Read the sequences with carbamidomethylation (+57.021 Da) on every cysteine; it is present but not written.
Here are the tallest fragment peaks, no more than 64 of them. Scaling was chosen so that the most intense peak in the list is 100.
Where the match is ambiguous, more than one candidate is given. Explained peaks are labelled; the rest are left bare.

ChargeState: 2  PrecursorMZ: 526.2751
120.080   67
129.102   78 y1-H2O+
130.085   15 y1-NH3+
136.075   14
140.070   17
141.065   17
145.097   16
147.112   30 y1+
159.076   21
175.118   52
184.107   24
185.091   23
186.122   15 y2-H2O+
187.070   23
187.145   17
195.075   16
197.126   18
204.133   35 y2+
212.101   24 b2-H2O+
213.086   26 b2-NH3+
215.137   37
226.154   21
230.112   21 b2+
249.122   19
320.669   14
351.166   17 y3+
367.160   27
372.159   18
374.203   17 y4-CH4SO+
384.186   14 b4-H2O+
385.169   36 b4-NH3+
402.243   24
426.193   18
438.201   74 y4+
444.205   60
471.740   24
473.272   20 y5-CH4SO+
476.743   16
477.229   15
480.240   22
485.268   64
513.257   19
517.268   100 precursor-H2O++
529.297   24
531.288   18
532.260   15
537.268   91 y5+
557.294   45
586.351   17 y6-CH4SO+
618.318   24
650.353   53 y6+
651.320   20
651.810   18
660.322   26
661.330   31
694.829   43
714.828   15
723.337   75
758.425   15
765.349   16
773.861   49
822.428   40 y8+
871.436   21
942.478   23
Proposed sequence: QTATLVSM[+15.9949]GK
Reliability: high, 99%
PTMs: oxidation on M8 | Chemical formula: C43H78N12O16S | Calculated monoisotopic mass: 1050.5379 Da | Backbone bonds with an ion: 7 of 9 | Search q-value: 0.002 | Source protein: GTP-binding protein cgp-1 (cgp-1, Q18905) | Protein positions: 498-507 | Protein's organism: Caenorhabditis elegans | Precursor neutral mass: 1050.536 Da

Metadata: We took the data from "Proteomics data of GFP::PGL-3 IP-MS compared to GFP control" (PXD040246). The sample comes from Caenorhabditis elegans. Experimental condition: material: embryos; treatment: heat stress (26 °C); extract: GFP-Trap immunoprecipitation. Proteolytic enzyme: trypsin. Run on Orbitrap Exploris 480, fragmented with HCD.